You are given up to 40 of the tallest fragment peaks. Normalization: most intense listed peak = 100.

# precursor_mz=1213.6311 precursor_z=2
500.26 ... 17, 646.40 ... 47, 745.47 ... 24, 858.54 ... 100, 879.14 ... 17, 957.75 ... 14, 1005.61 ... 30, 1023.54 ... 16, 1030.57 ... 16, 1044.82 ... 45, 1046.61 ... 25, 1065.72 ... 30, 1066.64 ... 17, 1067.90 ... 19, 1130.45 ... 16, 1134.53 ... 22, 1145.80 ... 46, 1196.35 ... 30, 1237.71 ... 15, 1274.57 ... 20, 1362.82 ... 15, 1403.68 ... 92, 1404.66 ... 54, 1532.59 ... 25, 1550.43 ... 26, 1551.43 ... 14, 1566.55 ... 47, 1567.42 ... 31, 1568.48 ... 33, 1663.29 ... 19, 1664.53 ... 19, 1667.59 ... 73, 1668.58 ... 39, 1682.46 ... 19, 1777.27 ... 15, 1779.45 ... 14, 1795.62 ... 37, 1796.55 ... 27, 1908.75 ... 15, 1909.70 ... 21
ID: ISTESIQTYEETSVIVETVIGK (firm)
Mods: none | Formula: C106H176N24O40 | Monoisotopic mass: 2425.2476 Da | Precursor mass error: +0.0 ppm | Matched intensity: 72% | Bond coverage: 13 of 21 | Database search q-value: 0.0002 | Source protein: Filensin (Bfsp1, F1M8F1) | Location: 626-647 | Neutral mass: 2425.248 Da | Order not shown by the fragments: I1-S5, T18-K22
Peak annotations: 646.40 = y(6) | 745.47 = y(7) | 858.54 = y(8) | 957.75 = y(9) | 1044.82 = y(10) | 1145.80 = y(11) | 1274.57 = y(12) | 1403.68 = y(13) | 1566.55 = y(14) | 1667.59 = y(15) | 1795.62 = y(16) | 1908.75 = y(17) | 1023.54 = b(9) | 1568.48 = b(14) | 1909.70 = b(17) | 1134.53 = b(10)-H2O | 1550.43 = b(14)-H2O | 500.26 = b(5)-H2O or y(5)-NH3 | 1404.66 = y(13) isotope | 1551.43 = b(14)-H2O isotope | 1567.42 = y(14) isotope | 1668.58 = y(15) isotope | 1796.55 = y(16) isotope

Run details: Taxonomy: Rattus norvegicus. Sample conditions: strain: Brown Norway; material: retina. Digestion: trypsin. What were the spectra measured on? LTQ Orbitrap Velos. The fragment scans are low resolution (about ±0.5 m/z).